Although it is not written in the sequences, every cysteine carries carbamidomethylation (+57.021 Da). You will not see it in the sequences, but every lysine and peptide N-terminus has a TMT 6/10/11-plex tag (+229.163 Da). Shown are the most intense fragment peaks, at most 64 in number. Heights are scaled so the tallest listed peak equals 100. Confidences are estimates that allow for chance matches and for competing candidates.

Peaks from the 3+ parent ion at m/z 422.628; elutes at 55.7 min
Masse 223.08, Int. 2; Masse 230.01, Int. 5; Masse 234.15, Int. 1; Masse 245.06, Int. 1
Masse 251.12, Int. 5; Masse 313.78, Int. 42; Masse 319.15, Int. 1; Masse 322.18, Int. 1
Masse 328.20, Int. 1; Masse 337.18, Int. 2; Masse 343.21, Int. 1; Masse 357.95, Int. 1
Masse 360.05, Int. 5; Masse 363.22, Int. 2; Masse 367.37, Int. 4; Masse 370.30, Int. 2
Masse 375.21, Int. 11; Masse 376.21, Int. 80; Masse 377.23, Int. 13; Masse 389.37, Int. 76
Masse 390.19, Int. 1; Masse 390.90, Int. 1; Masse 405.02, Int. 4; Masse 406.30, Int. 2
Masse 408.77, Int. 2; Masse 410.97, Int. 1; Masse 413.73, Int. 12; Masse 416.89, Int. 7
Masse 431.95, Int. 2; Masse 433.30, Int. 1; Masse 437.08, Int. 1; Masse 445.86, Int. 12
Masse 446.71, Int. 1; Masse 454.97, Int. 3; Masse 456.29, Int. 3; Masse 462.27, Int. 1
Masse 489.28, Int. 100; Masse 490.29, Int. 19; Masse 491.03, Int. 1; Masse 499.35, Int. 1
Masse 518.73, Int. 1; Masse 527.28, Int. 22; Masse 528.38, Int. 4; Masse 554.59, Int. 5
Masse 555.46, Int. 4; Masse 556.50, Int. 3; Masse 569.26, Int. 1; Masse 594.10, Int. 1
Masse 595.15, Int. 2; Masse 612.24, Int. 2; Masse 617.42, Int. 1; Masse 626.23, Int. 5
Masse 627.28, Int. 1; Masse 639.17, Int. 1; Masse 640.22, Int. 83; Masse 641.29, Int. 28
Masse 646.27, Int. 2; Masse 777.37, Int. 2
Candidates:
  ALLIHLK, high, 90%
Modifications: only the fixed ones
Formula: C55[13C]8H110N12[15N]2O12
Bonds covered: 4 of 6
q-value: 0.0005
Protein: Otoferlin (OTOF, Q9HC10)
Neutral mass: 1264.862 Da
Stretches of unproven order: A1-L3
Identified fragments:
313.78: y3 2+
370.30: y4 2+
376.21: y1
377.23: y1 iso1
389.37: b5 2+
445.86: b6 2+
489.28: y2
490.29: y2 iso1
527.28: b3
528.38: b3 iso1
626.23: y3
627.28: y3 iso1

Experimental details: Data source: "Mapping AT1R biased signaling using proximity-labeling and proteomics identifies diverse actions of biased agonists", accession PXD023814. The sample was sourced from Homo sapiens. Conditions of this sample: material: cells (streptavidin-enriched proximity-labeled proteins); genotype: doxycycline-inducible AT1R-APEX overexpression; extract: biotin-streptavidin enrichment; method: TMT multiplexed labeling, Orbitrap. The digestion used trypsin. Peptide fragmentation: CID. Low-resolution MS/MS; allow 0.5 m/z on fragment masses.